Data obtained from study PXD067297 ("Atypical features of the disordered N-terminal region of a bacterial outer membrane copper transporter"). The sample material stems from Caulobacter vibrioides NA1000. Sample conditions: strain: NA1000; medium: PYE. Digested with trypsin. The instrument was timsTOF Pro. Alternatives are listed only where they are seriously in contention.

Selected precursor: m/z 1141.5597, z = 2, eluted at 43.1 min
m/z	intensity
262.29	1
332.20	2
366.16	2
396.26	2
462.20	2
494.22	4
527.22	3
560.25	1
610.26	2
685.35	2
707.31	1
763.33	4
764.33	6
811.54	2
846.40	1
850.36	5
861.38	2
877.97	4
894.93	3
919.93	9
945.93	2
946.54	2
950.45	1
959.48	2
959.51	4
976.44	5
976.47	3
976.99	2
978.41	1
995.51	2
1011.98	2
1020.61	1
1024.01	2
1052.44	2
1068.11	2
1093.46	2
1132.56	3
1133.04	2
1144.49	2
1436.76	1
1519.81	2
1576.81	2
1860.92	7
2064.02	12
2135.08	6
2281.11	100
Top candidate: IFAIPGHPIAGTEQSGPDAGFAE
Estimated probability: 90%
Other candidates: none close
Modifications: none; Molecular formula: C103H152N26O33; Calculated monoisotopic mass: 2281.1015 Da; Precursor mass error: +1.5 ppm; Matched intensity: 22%; Source protein: prephenate dehydrogenase (CCNA_02307, A0A0H3CA35); Position in protein: 120-142; Taxon: Caulobacter vibrioides; Order not fixed by the main ion series: I1-A3, I4-I9, A10-E13, P17-D18, A19-G20
Annotated peaks:
262.29	1	none
332.20	2	b3
366.16	2	y3
396.26	2	none
462.20	2	none
494.22	4	y5
527.22	3	none
560.25	1	none
610.26	2	none
685.35	2	none
707.31	1	none
763.33	4	y8
764.33	6	none
811.54	2	none
846.40	1	none
850.36	5	y9
861.38	2	none
877.97	4	none
894.93	3	b18++
919.93	9	none
945.93	2	none
946.54	2	b9
950.45	1	none
959.48	2	none
959.51	4	none
976.44	5	none
976.47	3	none
976.99	2	none
978.41	1	y10
995.51	2	none
1011.98	2	none
1020.61	1	none
1024.01	2	b21-NH3++
1052.44	2	none
1068.11	2	none
1093.46	2	none
1132.56	3	precursor-H2O++
1133.04	2	precursor-NH3++
1144.49	2	none
1436.76	1	none
1519.81	2	b15
1576.81	2	b16
1860.92	7	none
2064.02	12	b21
2135.08	6	b22
2281.11	100	none